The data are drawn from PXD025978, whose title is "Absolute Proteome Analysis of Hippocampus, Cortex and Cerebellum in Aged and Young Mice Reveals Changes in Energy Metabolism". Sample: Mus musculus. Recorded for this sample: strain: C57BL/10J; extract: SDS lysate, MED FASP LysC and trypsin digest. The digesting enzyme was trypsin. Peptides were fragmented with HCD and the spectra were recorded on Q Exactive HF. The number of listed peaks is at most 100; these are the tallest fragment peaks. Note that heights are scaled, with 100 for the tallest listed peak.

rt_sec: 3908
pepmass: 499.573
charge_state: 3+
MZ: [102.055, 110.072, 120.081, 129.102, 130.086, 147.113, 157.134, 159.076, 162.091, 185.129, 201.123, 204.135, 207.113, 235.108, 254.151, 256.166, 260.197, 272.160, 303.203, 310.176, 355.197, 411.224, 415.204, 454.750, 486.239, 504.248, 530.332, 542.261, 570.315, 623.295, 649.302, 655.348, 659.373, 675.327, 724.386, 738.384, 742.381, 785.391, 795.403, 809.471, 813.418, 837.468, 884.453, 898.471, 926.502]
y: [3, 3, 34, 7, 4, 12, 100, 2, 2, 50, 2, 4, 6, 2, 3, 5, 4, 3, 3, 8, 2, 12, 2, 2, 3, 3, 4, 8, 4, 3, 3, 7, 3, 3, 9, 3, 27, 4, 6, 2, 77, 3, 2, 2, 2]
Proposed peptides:
1) FSQCGHVMFAEIK 99%
Chemical formula: C67H101N17O18S2
Theoretical neutral mass: 1495.6952 Da
Intensity explained: 19%
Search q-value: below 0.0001
Order not shown by the fragments: Q3-H6, M8-E11
Annotated peaks:
147.113  y1
260.197  y2
738.384  y6
837.468  y7
675.327  y12^2
235.108  b2
129.102  y1-18
130.086  y1-17
623.295  y11-17^2
207.113  a2
102.055  imm E
110.072  imm H
120.081  imm F
Apparently also in the isolation window: VRAWGPGLEGGIVGK (3+), giving y2 204.135, y3 303.203, y6 530.332, b5 570.315, y7 659.373, b7 724.386